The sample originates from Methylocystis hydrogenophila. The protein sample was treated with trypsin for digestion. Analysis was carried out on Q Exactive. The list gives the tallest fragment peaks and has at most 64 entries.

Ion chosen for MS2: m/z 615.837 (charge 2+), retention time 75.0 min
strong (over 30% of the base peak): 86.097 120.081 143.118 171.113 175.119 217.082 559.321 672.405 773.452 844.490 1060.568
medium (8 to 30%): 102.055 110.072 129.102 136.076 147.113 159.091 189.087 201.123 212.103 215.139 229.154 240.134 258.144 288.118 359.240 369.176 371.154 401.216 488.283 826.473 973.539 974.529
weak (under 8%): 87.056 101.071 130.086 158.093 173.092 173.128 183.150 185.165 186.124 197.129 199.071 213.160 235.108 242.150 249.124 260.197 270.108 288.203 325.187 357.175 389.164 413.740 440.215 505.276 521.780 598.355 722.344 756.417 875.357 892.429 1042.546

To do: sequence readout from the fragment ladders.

With a charge of 2+, the precursor at m/z 615.837 amounts to 1229.659 Da as a neutral molecule.

Starting from water plus a proton (19.018), the y series reads from the C-terminus:
y1 175.119: +156.101 = R
y2 288.203: +113.084 = L/I
y3 359.240: +71.037 = A
y4 488.283: +129.043 = E
y5 559.321: +71.038 = A
y6 672.405: +113.084 = L/I
y7 773.452: +101.047 = T
y8 844.490: +71.038 = A
y9 973.539: +129.049 = E
y10 1060.568: +87.029 = S
Going from the last y ion to the whole peptide (MH+): 170.10 = maybe A + V, or G + L/I; order not shown

With a proton (1.007) as the starting point, the b ladder from the N-terminus reads:
b2 171.113: +170.106 = maybe A + V, or G + L/I; order not shown
b3 258.144: +87.031 = S

These singly charged ions give only part of the sequence: <170.106>SEATLAEALR. I and L are not distinguished.

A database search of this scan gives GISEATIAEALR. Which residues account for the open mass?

170.106: GI, 170.106 by calculation
Whole peptide: calculated 1229.662 Da, measured 1229.659.

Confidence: 0.99
Matched peaks:
  86.097 imm. L/I
  102.055 imm. E
  143.118 a2
  158.093 y1-17
  171.113 b2
  173.092 int(AT)
  173.128 int(IS-28)
  175.119 y1
  189.087 int(SE-28)
  197.129 int(TI-18)
  199.071 int(SE-18)
  201.123 int(IS)
  215.139 int(TI)
  217.082 int(SE)
  240.134 b3-18
  258.144 b3
  270.108 int(SEA-18)
  288.118 int(SEA)
  288.203 y2
  359.240 y3
  369.176 b4-18
  389.164 int(SEAT)
  413.740 y8-18(2+)
  440.215 b5-18
  488.283 y4
  521.780 y10-18(2+)
  559.321 y5
  672.405 y6
  773.452 y7
  826.473 y8-18
  844.490 y8
  973.539 y9
  1042.546 y10-18
  1060.568 y10